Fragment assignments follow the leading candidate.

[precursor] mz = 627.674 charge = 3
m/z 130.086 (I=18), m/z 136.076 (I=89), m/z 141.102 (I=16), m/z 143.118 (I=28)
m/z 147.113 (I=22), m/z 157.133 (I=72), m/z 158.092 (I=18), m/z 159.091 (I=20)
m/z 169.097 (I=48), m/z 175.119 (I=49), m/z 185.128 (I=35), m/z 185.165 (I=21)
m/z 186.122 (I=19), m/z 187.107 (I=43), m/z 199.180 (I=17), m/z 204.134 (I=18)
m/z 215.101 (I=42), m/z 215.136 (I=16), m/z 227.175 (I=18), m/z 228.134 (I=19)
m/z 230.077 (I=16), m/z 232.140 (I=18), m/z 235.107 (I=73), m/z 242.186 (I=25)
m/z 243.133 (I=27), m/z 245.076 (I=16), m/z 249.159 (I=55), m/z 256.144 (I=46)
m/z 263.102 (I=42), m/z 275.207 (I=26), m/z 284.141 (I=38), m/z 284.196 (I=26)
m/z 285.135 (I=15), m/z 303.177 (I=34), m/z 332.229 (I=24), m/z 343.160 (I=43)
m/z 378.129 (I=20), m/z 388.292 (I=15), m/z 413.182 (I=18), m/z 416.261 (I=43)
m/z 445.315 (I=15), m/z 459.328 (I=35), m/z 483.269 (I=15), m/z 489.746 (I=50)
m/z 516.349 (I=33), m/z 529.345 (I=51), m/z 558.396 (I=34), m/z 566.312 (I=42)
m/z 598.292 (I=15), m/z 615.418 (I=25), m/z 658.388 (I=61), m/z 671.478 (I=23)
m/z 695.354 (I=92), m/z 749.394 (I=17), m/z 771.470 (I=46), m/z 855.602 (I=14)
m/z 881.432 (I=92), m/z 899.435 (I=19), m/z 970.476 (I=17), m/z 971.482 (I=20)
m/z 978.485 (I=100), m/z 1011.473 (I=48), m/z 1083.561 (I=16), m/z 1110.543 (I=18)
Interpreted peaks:
157.133: a2
158.092: y1-17
175.119: y1
185.128: b2
232.140: y2
303.177: y3
416.261: y4
529.345: y5
658.388: y6
749.394: b7-18
771.470: y7
1011.473: b9
1110.543: b10
Peptide call: LAH[Carbamidomethyl]TTSVDEVLELLAGR
Probability: 0.45
Also possible: [Carbamidomethyl]-LAHTTSVDEVLELLAGR (0.15); another sequence or form (0.40)
Localization is not certain.
Neutral mass: 1880.000 Da

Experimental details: The sample under study is from Escherichia coli. Proteins were cut into peptides with trypsin. Run on Q Exactive, fragmented with HCD.